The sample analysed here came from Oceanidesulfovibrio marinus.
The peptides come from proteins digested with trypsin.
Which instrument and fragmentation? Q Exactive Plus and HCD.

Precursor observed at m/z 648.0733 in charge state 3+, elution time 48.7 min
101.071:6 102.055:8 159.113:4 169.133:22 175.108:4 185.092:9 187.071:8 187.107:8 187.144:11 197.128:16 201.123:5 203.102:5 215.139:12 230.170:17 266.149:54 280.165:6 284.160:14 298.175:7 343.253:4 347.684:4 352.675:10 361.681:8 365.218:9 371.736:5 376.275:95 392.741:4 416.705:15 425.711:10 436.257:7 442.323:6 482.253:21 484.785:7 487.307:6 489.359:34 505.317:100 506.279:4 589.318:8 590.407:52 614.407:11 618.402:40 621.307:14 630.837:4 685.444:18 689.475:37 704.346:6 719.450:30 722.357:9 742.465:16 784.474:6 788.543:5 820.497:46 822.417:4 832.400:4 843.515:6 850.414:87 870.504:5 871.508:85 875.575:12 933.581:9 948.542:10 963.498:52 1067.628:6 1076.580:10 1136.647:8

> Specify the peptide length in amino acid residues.
The peptide is 15 residues long.

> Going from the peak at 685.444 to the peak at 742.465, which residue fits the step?
The gap is 57.021, which matches glycine (G), residue mass 57.021.

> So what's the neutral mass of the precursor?
1941.198 Da, which is the difference m/z − 1.00728 multiplied by 3.

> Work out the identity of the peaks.
y1 +K[TMT6plex] 376.275
y2 +L 489.359
y3 +T 590.407
y4 +V 689.475
y5 +V 788.543
y6 +S 875.575
b1 +[TMT6plex]-L 343.253
b2 +V 442.323
b4 +TA 614.407
b5 +A 685.444
b6 +G 742.465
b7 +E 871.508
b9 +PV 1067.628
b10-H2O 1136.647
a7 843.515
int(PVS-H2O) 266.149
int(PVS) 284.160
immonium E 102.055
intact tag 230.170

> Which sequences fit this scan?
- [TMT6plex]-LVTAAGEPVSVVTLK[TMT6plex], probability 0.99